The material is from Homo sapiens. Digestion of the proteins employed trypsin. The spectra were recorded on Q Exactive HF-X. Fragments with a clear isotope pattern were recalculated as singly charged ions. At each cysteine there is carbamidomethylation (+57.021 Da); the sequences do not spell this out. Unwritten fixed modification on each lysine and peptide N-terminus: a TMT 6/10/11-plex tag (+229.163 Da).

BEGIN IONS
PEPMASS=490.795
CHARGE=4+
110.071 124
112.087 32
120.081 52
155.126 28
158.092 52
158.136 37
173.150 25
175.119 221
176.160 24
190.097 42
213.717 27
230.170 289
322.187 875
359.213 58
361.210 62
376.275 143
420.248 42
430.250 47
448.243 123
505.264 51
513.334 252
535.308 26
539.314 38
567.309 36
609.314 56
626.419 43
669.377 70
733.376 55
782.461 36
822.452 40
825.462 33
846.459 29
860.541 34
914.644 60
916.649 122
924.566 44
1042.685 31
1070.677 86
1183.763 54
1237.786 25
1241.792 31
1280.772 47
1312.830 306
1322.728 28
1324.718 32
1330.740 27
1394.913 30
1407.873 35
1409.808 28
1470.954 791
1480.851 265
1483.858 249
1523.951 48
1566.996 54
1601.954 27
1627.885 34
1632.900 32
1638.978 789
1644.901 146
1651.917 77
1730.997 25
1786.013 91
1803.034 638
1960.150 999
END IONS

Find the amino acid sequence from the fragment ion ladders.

For the precursor at m/z 490.795 in charge state 4+, the neutral mass is 1959.151 Da.

Beginning at water plus a proton (19.018), read the y ions from the C-terminus:
y1 175.119: +156.101 = R
y2 322.187: +147.068 = F
y? 1601.954: +1279.767 = a gap, not read here
Beyond the last y ion, up to the whole peptide (MH+): 358.20 = E with the terminal +229.16

b series, read from the N-terminus, beginning at a proton (1.007):
b1 359.213: +358.206 = E with the terminal +229.16
b2 430.250: +71.037 = A
b3 567.309: +137.059 = H
b4 924.566: +357.257 = K(+229.16)
b6 1394.913: +470.347 = a gap consistent with K(+229.16) + L/I
b7 1523.951: +129.038 = E
b8 1638.978: +115.027 = D
Beyond the last b ion, up to the whole peptide (MH+, less water): 303.17 = a gap consistent with F + R

Putting the steps together: EAHK[gap 470.347]EDFR. This is not a full sequence.

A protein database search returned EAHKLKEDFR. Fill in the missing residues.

- LK[TMT6plex]: calculated 470.342, observed 470.347
Peptide mass: 1959.151 Da (calculated).

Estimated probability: 0.99
Explained peaks: 175.119 is y1 +R, 322.187 is y2 +F, 1601.954 is y9, 359.213 is b1 +E, 430.250 is b2 +A, 567.309 is b3 +H, 924.566 is b4 +K, 1394.913 is b6 +LK, 1523.951 is b7 +E, 1638.978 is b8 +D, 158.092 is y1-NH3, 539.314 is a3, 1960.150 is prec, 110.071 is imm. H, 112.087 is imm. R-NH3, 120.081 is imm. F, 230.170 is tag ion